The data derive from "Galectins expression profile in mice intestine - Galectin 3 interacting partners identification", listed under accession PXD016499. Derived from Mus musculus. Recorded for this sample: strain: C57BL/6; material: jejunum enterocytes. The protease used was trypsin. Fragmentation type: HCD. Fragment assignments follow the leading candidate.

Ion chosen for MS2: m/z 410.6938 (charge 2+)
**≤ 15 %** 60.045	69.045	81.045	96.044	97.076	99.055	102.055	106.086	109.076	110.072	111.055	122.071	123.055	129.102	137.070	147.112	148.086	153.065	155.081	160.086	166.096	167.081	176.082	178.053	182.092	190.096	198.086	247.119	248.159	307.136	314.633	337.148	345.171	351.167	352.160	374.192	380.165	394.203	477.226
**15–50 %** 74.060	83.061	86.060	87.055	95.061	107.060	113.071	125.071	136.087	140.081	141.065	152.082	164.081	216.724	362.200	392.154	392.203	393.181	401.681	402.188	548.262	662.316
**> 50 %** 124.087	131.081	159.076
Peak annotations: 147.112 = y1 +K; 248.159 = y2 +T; 362.200 = y3 +N; 477.226 = y4 +D; 548.262 = y5 +A; 662.316 = y6 +N; 159.076 = b2 +GT; 129.102 = y1-H2O; 345.171 = y3-NH3; 141.065 = b2-H2O; 131.081 = a2; 401.681 = precursor-H2O++; 74.060 = imm(T); 87.055 = imm(N)
Peptide call: GTNADNTK
Match probability: 99%
Calculated monoisotopic mass: 819.3723 Da | Precursor error: +1.0 ppm | Intensity explained: 30% | Bonds covered: 6 of 7 | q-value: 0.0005 | Organism: Mus musculus